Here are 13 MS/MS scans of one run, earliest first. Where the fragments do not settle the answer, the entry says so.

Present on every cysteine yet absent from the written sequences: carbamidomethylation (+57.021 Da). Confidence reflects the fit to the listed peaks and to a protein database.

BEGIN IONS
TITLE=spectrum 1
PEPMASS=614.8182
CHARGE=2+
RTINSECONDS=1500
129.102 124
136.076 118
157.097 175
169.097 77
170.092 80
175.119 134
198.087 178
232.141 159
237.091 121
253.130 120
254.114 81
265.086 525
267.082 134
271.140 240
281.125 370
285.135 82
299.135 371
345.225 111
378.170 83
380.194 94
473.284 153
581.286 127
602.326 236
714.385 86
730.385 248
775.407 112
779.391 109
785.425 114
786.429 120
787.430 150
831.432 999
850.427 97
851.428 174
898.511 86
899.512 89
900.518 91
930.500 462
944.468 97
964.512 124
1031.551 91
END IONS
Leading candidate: [+26.0157]-NGTVTQEQLGR
Match probability: 90%
Theoretical neutral mass: 1227.6208 Da; Backbone bonds with an ion: 9 of 10; Organism: Prevotella intermedia; Order taken from the database: N1-G2
Annotated peaks:
| m/z | ion |
|---|---|
| 175.119 | y_1 |
| 232.141 | y_2 |
| 345.225 | y_3 |
| 473.284 | y_4 |
| 602.326 | y_5 |
| 730.385 | y_6 |
| 831.432 | y_7 |
| 930.500 | y_8 |
| 1031.551 | y_9 |
| 198.087 | b_2 |
| 299.135 | b_3 |
| 281.125 | b_3-H2O |
| 380.194 | b_4-H2O |
| 170.092 | a_2 |
| 271.140 | a_3 |

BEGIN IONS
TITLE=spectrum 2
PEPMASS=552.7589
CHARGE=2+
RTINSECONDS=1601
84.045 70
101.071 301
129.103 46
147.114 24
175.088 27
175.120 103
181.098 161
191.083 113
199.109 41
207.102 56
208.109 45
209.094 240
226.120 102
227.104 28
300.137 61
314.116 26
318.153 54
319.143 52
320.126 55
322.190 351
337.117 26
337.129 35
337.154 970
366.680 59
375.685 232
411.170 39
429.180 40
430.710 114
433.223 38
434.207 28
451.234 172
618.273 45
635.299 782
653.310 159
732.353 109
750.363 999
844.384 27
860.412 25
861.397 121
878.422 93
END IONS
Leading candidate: EPQPW[+15.9949]EFR
Match probability: 75%
Annotated peaks:
| m/z | ion |
|---|---|
| 175.120 | y_1 |
| 322.190 | y_2 |
| 451.234 | y_3 |
| 653.310 | y_4 |
| 750.363 | y_5 |
| 375.685 | y_5 2+ |
| 878.422 | y_6 |
| 227.104 | b_2 |
| 433.223 | y_3-H2O |
| 635.299 | y_4-H2O |
| 318.153 | y_4-H2O 2+ |
| 732.353 | y_5-H2O |
| 366.680 | y_5-H2O 2+ |
| 860.412 | y_6-H2O |
| 861.397 | y_6-NH3 |
| 430.710 | y_6-H2O 2+ |
| 209.094 | b_2-H2O |
| 337.154 | b_3-H2O |
| 434.207 | b_4-H2O |
| 199.109 | a_2 |
| 226.120 | internal-PQ |
| 300.137 | internal-PW[+15.9949] |
| 411.170 | internal-PW[+15.9949]E-H2O |
| 429.180 | internal-PW[+15.9949]E |
| 84.045 | Imm-E-H2O |
| 101.071 | Imm-Q |

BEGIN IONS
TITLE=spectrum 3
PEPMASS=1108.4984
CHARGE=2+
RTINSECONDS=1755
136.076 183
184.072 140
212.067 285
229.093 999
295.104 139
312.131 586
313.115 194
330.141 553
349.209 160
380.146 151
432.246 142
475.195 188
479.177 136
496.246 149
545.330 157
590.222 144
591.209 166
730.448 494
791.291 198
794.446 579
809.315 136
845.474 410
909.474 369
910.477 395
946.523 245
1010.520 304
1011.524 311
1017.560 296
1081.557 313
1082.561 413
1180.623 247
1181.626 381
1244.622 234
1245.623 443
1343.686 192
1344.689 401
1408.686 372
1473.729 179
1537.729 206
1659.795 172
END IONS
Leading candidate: NNTYDAEYYATN[+0.9840]GKLM[+15.9949]TTK via the M+1 peak
Match probability: 85%
Elemental formula: C95H143N23O36S; Theoretical neutral mass: 2213.9787 Da; Backbone bonds with an ion: 9 of 18; Order taken from the database: Y4-Y8, G13-L15, T17-K19
Annotated peaks:
| m/z | ion |
|---|---|
| 349.209 | y_3 |
| 496.246 | y_4 |
| 794.446 | y_7 |
| 909.474 | y_8 |
| 1010.520 | y_9 |
| 1081.557 | y_10 |
| 1244.622 | y_11 |
| 229.093 | b_2 |
| 330.141 | b_3 |
| 432.246 | y_4-CH4SO |
| 545.330 | y_5-CH4SO |
| 730.448 | y_7-CH4SO |
| 845.474 | y_8-CH4SO |
| 946.523 | y_9-CH4SO |
| 1017.560 | y_10-CH4SO |
| 1180.623 | y_11-CH4SO |
| 1343.686 | y_12-CH4SO |
| 212.067 | b_2-NH3 |
| 312.131 | b_3-H2O |
| 313.115 | b_3-NH3 |
| 475.195 | b_4-H2O |
| 590.222 | b_5-H2O |
| 591.209 | b_5-NH3 |
| 791.291 | b_7-NH3 |
| 380.146 | internal-TYD |
| 479.177 | internal-YDAE |
| 136.076 | Imm-Y |
| 910.477 | y_8 isotope |
| 1011.524 | y_9 isotope |
| 1082.561 | y_10 isotope |
| 1181.626 | y_11-CH4SO isotope |
| 1245.623 | y_11 isotope |
| 1344.689 | y_12-CH4SO isotope |

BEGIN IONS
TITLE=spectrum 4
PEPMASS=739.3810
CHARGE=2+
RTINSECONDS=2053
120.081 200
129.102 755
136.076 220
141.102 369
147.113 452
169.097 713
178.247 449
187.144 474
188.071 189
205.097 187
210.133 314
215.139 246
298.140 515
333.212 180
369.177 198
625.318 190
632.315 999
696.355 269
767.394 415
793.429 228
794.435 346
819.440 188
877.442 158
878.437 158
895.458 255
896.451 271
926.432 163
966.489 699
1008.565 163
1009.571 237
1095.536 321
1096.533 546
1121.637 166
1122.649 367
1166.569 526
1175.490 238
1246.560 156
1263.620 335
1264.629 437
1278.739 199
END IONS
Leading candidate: LTPAEAQAAYESVK
Match probability: 99%
Elemental formula: C65H104N16O23; Theoretical neutral mass: 1476.7460 Da; Backbone bonds with an ion: 10 of 13; Order taken from the database: L1-T2, Y10-E11, S12-V13
Annotated peaks:
| m/z | ion |
|---|---|
| 147.113 | y_1 |
| 333.212 | y_3 |
| 625.318 | y_5 |
| 696.355 | y_6 |
| 767.394 | y_7 |
| 895.458 | y_8 |
| 966.489 | y_9 |
| 1095.536 | y_10 |
| 1166.569 | y_11 |
| 1263.620 | y_12 |
| 632.315 | y_12 2+ |
| 215.139 | b_2 |
| 129.102 | y_1-H2O |
| 877.442 | y_8-H2O |
| 187.144 | a_2 |
| 141.102 | internal-PA-CO |
| 169.097 | internal-PA |
| 298.140 | internal-PAE |
| 369.177 | internal-PAEA |
| 136.076 | Imm-Y |
| 1264.629 | y_12 isotope |

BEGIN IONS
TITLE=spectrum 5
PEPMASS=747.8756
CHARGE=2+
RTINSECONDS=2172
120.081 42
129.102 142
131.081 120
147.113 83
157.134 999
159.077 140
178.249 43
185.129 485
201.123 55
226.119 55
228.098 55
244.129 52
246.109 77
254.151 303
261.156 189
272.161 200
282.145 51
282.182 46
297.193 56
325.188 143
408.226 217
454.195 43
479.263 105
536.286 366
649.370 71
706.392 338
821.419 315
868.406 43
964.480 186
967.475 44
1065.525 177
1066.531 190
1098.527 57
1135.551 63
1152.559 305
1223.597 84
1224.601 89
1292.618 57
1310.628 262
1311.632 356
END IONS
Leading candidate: AISASTE[+14.0157]DGLGAFNK
Match probability: 90%
Elemental formula: C64H103N17O24; Theoretical neutral mass: 1493.7362 Da; Backbone bonds with an ion: 13 of 14; Order taken from the database: A1-I2
Annotated peaks:
| m/z | ion |
|---|---|
| 147.113 | y_1 |
| 261.156 | y_2 |
| 408.226 | y_3 |
| 479.263 | y_4 |
| 536.286 | y_5 |
| 649.370 | y_6 |
| 706.392 | y_7 |
| 821.419 | y_8 |
| 964.480 | y_9 |
| 1065.525 | y_10 |
| 1152.559 | y_11 |
| 1223.597 | y_12 |
| 1310.628 | y_13 |
| 185.129 | b_2 |
| 272.161 | b_3 |
| 129.102 | y_1-H2O |
| 244.129 | y_2-NH3 |
| 1292.618 | y_13-H2O |
| 254.151 | b_3-H2O |
| 325.188 | b_4-H2O |
| 157.134 | a_2 |
| 131.081 | internal-SA-CO |
| 159.077 | internal-SA |
| 201.123 | internal-IS |
| 228.098 | internal-SAS-H2O |
| 246.109 | internal-SAS |
| 120.081 | Imm-F |
| 1066.531 | y_10 isotope |
| 1224.601 | y_12 isotope |
| 1311.632 | y_13 isotope |

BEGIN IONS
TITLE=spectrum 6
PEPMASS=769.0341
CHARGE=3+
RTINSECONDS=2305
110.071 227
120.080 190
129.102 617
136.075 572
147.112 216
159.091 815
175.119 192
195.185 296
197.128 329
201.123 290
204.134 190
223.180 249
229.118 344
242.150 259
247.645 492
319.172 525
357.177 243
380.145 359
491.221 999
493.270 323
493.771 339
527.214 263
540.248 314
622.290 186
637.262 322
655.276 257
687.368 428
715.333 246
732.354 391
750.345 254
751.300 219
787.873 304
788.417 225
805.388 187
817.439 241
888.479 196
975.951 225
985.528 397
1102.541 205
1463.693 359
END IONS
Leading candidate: IDWANIEPTYNAETPAEKN[+0.9840]K
Match probability: 85%
Elemental formula: C102H153N25O36; Theoretical neutral mass: 2304.0910 Da; Backbone bonds with an ion: 6 of 19; Order taken from the database: I1-D2, W3-E7, P8-Y10, N11-E13, P15-N19
Annotated peaks:
| m/z | ion |
|---|---|
| 147.112 | y_1 |
| 687.368 | y_6 |
| 788.417 | y_7 |
| 1102.541 | y_10 |
| 1463.693 | y_13 |
| 732.354 | y_13 2+ |
| 229.118 | b_2 |
| 129.102 | y_1-H2O |
| 787.873 | y_14-H2O 2+ |
| 201.123 | a_2 |
| 357.177 | internal-NIE |
| 136.075 | Imm-Y |
| 159.091 | Imm-W |

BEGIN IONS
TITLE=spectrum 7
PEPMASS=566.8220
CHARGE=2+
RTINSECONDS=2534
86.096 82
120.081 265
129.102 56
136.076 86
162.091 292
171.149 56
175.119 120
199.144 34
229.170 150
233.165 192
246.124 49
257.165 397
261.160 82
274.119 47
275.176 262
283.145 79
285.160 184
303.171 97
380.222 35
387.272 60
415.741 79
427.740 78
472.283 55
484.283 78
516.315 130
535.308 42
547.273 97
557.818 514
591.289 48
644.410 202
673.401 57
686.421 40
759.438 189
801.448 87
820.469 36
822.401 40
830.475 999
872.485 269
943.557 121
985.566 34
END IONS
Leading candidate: no confident match

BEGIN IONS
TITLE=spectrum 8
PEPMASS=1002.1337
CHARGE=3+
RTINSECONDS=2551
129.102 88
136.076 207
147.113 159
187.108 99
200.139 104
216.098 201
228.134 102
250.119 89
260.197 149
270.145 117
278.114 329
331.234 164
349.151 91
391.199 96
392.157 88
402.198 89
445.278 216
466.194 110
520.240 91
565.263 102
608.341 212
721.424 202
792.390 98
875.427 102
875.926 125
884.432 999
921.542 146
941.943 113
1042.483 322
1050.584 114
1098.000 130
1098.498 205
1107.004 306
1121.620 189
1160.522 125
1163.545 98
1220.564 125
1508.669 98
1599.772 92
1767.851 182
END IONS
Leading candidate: VSTNYNIESNDPAED[-18.0106]DHAETVLYNALK
Match probability: 40%
Could also be: VSTNYNIESNDPAEDD[-18.0106]HAETVLYNALK (prob. 35%); VSTNYNIESNDPAE[-18.0106]DDHAETVLYNALK (prob. 10%)
The site of the modification is ambiguous.
Annotated peaks for the first candidate:
| m/z | ion |
|---|---|
| 147.113 | y_1 |
| 260.197 | y_2 |
| 331.234 | y_3 |
| 445.278 | y_4 |
| 608.341 | y_5 |
| 721.424 | y_6 |
| 921.542 | y_8 |
| 1050.584 | y_9 |
| 1121.620 | y_10 |
| 1599.772 | y_14 |
| 1767.851 | y_16 |
| 884.432 | y_16 2+ |
| 941.943 | y_17 2+ |
| 1042.483 | y_19 2+ |
| 1107.004 | y_20 2+ |
| 1163.545 | y_21 2+ |
| 1220.564 | y_22 2+ |
| 187.108 | b_2 |
| 402.198 | b_4 |
| 565.263 | b_5 |
| 792.390 | b_7 |
| 129.102 | y_1-H2O |
| 875.427 | y_16-H2O 2+ |
| 875.926 | y_16-NH3 2+ |
| 1098.000 | y_20-H2O 2+ |
| 1098.498 | y_20-NH3 2+ |
| 270.145 | b_3-H2O |
| 200.139 | internal-NI-CO |
| 216.098 | internal-TN |
| 228.134 | internal-NI |
| 250.119 | internal-NY-CO |
| 278.114 | internal-NY |
| 349.151 | internal-YNA |
| 391.199 | internal-YNI |
| 392.157 | internal-NYN |
| 466.194 | internal-STNY |
| 520.240 | internal-YNIE |
| 136.076 | Imm-Y |

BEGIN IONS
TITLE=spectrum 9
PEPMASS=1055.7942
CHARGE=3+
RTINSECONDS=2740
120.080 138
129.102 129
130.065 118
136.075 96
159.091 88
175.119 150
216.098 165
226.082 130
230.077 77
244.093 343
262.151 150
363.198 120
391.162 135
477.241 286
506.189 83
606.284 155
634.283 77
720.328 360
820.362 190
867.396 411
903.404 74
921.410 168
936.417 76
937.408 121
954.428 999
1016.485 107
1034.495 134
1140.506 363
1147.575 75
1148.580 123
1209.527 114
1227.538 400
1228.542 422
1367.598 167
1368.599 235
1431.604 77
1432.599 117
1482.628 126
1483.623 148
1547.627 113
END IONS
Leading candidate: NEFDKWTIIDNNQDGM[+15.9949]SWSFNENTSR via the M+1 peak
Match probability: 98%
Elemental formula: C135H194N38O49S; Theoretical neutral mass: 3163.3578 Da; Backbone bonds with an ion: 19 of 25; Order taken from the database: N1-E2, D10-D14, G15-M16
Annotated peaks:
| m/z | ion |
|---|---|
| 175.119 | y_1 |
| 262.151 | y_2 |
| 363.198 | y_3 |
| 477.241 | y_4 |
| 606.284 | y_5 |
| 720.328 | y_6 |
| 867.396 | y_7 |
| 954.428 | y_8 |
| 1140.506 | y_9 |
| 1227.538 | y_10 |
| 1431.604 | y_12 |
| 244.093 | b_2 |
| 391.162 | b_3 |
| 506.189 | b_4 |
| 634.283 | b_5 |
| 820.362 | b_6 |
| 921.410 | b_7 |
| 1034.495 | b_8 |
| 1147.575 | b_9 |
| 936.417 | y_8-H2O |
| 937.408 | y_8-NH3 |
| 1209.527 | y_10-H2O |
| 1367.598 | y_12-CH4SO |
| 1482.628 | y_13-CH4SO |
| 226.082 | b_2-H2O |
| 903.404 | b_7-H2O |
| 1016.485 | b_8-H2O |
| 216.098 | a_2 |
| 230.077 | internal-DN |
| 120.080 | Imm-F |
| 159.091 | Imm-W |
| 1148.580 | b_9 isotope |
| 1228.542 | y_10 isotope |
| 1368.599 | y_12-CH4SO isotope |
| 1432.599 | y_12 isotope |
| 1483.623 | y_13-CH4SO isotope |

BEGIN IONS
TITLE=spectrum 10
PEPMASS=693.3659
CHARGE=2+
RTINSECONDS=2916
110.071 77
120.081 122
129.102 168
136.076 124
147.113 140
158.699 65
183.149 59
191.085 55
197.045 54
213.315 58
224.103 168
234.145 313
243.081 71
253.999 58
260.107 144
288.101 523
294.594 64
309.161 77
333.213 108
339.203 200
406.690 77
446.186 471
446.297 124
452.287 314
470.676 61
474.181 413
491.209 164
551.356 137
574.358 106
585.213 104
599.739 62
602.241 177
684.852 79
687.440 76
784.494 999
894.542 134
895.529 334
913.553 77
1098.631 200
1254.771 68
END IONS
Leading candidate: [+42.0106]-MNWQPIQLVSK
Match probability: 85%
Elemental formula: C63H100N16O17S; Theoretical neutral mass: 1384.7173 Da; Backbone bonds with an ion: 9 of 10; Order taken from the database: M1-N2
Annotated peaks:
| m/z | ion |
|---|---|
| 147.113 | y_1 |
| 234.145 | y_2 |
| 333.213 | y_3 |
| 446.297 | y_4 |
| 574.358 | y_5 |
| 687.440 | y_6 |
| 784.494 | y_7 |
| 1098.631 | y_9 |
| 288.101 | b_2 |
| 474.181 | b_3 |
| 602.241 | b_4 |
| 129.102 | y_1-H2O |
| 894.542 | y_8-H2O |
| 895.529 | y_8-NH3 |
| 585.213 | b_4-NH3 |
| 260.107 | a_2 |
| 446.186 | a_3 |
| 684.852 | p-NH3 2+ |
| 339.203 | internal-QPI |
| 452.287 | internal-PIQL |
| 551.356 | internal-PIQLV |

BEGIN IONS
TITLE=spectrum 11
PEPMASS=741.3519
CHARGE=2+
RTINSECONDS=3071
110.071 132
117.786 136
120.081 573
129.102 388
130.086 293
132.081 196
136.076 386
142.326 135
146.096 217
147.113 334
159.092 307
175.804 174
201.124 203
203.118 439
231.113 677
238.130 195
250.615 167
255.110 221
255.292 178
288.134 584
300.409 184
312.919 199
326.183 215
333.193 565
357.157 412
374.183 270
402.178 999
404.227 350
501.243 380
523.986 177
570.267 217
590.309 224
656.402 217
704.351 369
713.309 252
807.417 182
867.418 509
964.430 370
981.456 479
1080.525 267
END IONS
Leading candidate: [+26.0157]-FGGNVNYNWAWK
Match probability: 90%
Theoretical neutral mass: 1480.6888 Da; Backbone bonds with an ion: 10 of 11; Order taken from the database: F1-G2
Annotated peaks:
| m/z | ion |
|---|---|
| 147.113 | y_1 |
| 333.193 | y_2 |
| 404.227 | y_3 |
| 590.309 | y_4 |
| 704.351 | y_5 |
| 867.418 | y_6 |
| 981.456 | y_7 |
| 1080.525 | y_8 |
| 231.113 | b_2 |
| 288.134 | b_3 |
| 402.178 | b_4 |
| 501.243 | b_5 |
| 129.102 | y_1-H2O |
| 130.086 | y_1-NH3 |
| 964.430 | y_7-NH3 |
| 146.096 | a_1 |
| 203.118 | a_2 |
| 374.183 | a_4 |
| 120.081 | Imm-F |
| 136.076 | Imm-Y |
| 159.092 | Imm-W |

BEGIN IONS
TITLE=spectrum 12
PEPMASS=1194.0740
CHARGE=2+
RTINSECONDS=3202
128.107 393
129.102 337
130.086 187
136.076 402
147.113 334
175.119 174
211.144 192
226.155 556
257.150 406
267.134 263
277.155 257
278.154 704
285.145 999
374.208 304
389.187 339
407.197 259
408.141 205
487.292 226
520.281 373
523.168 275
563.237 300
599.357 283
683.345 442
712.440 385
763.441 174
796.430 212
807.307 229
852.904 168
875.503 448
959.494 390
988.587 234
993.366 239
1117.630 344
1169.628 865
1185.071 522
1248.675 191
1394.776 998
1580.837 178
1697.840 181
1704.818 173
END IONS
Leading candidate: [+42.0106]-IEYDEDGEPKPIYLYLEMK
Match probability: 60%
Annotated peaks:
| m/z | ion |
|---|---|
| 147.113 | y_1 |
| 278.154 | y_2 |
| 407.197 | y_3 |
| 520.281 | y_4 |
| 683.345 | y_5 |
| 796.430 | y_6 |
| 959.494 | y_7 |
| 1169.628 | y_9 |
| 1394.776 | y_11 |
| 1580.837 | y_13 |
| 285.145 | b_2 |
| 563.237 | b_4 |
| 807.307 | b_6 |
| 993.366 | b_8 |
| 1704.818 | b_14 |
| 852.904 | b_14 2+ |
| 129.102 | y_1-H2O |
| 130.086 | y_1-NH3 |
| 389.187 | y_3-H2O |
| 267.134 | b_2-H2O |
| 128.107 | a_1 |
| 257.150 | a_2 |
| 1185.071 | p-H2O 2+ |
| 211.144 | internal-PI |
| 226.155 | internal-PK |
| 277.155 | internal-IY |
| 374.208 | internal-PIY |
| 408.141 | internal-EYD |
| 487.292 | internal-PIYL |
| 523.168 | internal-YDED |
| 599.357 | internal-PKPIY |
| 712.440 | internal-PKPIYL |
| 763.441 | internal-PIYLYL |
| 136.076 | Imm-Y |

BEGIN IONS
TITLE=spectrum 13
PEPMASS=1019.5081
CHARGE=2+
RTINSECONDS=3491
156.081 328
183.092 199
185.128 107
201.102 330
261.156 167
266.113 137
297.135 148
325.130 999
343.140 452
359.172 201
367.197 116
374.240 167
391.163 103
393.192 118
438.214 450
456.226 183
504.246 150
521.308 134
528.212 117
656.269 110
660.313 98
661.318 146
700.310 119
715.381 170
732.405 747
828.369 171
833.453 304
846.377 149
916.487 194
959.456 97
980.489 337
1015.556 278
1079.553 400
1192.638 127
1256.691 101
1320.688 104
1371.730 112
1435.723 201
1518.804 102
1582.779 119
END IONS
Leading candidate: [+42.0106]-WNLFDQIVM[+15.9949]TPNFLNK
Match probability: 90%
Elemental formula: C95H140N22O26S; Theoretical neutral mass: 2037.0030 Da; Backbone bonds with an ion: 12 of 15; Order taken from the database: W1-N2, P11-N12, N15-K16
Annotated peaks:
| m/z | ion |
|---|---|
| 261.156 | y_2 |
| 374.240 | y_3 |
| 521.308 | y_4 |
| 732.405 | y_6 |
| 833.453 | y_7 |
| 980.489 | y_8 |
| 1079.553 | y_9 |
| 1192.638 | y_10 |
| 1320.688 | y_11 |
| 1435.723 | y_12 |
| 1582.779 | y_13 |
| 343.140 | b_2 |
| 456.226 | b_3 |
| 846.377 | b_6 |
| 959.456 | b_7 |
| 715.381 | y_6-NH3 |
| 916.487 | y_8-CH4SO |
| 1015.556 | y_9-CH4SO |
| 1256.691 | y_11-CH4SO |
| 1371.730 | y_12-CH4SO |
| 1518.804 | y_13-CH4SO |
| 325.130 | b_2-H2O |
| 438.214 | b_3-H2O |
| 700.310 | b_5-H2O |
| 828.369 | b_6-H2O |
| 201.102 | a_1 |
| 359.172 | internal-PNF |
| 391.163 | internal-FDQ |
| 504.246 | internal-LFDQ |

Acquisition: Biological source: Prevotella intermedia ATCC 25611 = DSM 20706. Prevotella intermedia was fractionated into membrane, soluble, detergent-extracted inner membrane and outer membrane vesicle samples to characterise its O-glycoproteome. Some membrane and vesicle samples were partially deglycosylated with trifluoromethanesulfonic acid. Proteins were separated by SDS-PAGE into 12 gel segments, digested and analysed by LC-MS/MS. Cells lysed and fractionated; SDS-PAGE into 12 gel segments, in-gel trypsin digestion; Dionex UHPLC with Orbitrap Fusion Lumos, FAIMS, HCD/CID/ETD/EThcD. Sample details: strain: ATCC 25611. The digestion used trypsin. Analysis was carried out on Orbitrap Fusion Lumos.